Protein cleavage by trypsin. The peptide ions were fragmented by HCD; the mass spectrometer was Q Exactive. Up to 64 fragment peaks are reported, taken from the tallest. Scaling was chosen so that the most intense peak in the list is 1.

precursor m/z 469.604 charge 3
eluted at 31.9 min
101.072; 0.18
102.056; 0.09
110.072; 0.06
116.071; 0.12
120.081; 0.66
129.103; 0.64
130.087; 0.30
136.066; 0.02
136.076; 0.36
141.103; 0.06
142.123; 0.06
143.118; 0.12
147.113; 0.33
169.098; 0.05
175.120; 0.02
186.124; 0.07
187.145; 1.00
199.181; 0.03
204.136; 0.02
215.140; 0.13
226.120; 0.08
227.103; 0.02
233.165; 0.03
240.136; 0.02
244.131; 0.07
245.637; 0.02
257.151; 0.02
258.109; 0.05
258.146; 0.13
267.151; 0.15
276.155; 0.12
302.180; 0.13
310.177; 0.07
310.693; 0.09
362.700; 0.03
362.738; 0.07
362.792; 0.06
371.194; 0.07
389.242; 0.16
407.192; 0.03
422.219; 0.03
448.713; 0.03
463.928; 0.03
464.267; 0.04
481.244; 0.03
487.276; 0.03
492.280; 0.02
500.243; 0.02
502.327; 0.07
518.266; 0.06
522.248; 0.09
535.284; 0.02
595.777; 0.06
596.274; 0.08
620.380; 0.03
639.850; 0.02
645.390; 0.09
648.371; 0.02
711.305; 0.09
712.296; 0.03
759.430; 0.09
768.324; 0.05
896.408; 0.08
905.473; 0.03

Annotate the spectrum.
* 147.113 = y1 +K
* 276.155 = y2 +E
* 389.242 = y3 +L
* 502.327 = y4 +L
* 645.390 = y5 +E(+14.02)
* 759.430 = y6 +N
* 639.850 = y10++
* 244.131 = b2 +KD
* 535.284 = b4 +KY
* 648.371 = b5 +I
* 905.473 = b7 +NE(+14.02)
* 129.103 = y1-H2O
* 130.087 = y1-NH3
* 258.146 = y2-H2O
* 226.120 = b2-H2O
* 227.103 = b2-NH3
* 518.266 = b4-NH3
* 620.380 = a5
* 463.928 = parent-NH3+++
* 371.194 = internal-INE(+14.02)
* 407.192 = internal-DKY
* 102.056 = immonium E
* 136.076 = immonium Y
* 464.267 = parent-NH3+++ isotope

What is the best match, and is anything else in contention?
KDKYINE(+14.02)LLEK
Certainty: 90%

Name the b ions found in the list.
b2, b4, b5 and b7.

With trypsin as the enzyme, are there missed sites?
Missed cleavage count: 2; located after K1 and K3.

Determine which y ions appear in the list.
y1, y2, y3, y4, y5, y6 and y10.

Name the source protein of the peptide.
PH domain-containing protein DDB_G0275795 (DDB_G0275795, Q1ZXL0), residues 635 to 645.